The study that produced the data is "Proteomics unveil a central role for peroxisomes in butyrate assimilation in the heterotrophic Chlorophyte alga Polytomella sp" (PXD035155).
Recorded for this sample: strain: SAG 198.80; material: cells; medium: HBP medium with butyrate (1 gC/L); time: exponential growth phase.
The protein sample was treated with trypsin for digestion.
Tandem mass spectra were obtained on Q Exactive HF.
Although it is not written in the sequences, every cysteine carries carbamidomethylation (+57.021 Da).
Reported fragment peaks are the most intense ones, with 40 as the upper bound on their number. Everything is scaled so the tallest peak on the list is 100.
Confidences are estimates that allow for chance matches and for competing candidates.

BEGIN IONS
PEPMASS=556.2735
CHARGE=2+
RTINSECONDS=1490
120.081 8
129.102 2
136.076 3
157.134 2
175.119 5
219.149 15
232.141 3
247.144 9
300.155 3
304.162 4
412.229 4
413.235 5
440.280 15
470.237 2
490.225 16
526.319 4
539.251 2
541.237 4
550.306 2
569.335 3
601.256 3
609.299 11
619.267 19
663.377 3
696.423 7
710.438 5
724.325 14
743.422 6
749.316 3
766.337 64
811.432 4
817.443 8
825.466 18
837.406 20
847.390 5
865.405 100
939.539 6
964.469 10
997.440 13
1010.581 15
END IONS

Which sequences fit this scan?
FVVFEGEER (99%)

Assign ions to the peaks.
* 175.12 = y1
* 304.16 = y2
* 490.23 = y4
* 619.27 = y5
* 766.34 = y6
* 865.41 = y7
* 964.47 = y8
* 247.14 = b2
* 601.26 = y5-H2O
* 749.32 = y6-NH3
* 847.39 = y7-H2O
* 219.15 = a2
* 120.08 = imm. F

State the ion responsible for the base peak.
The peak at m/z 865.405 is the ion y7, which here means the last 7 residues (VFEGEER), charge 1+.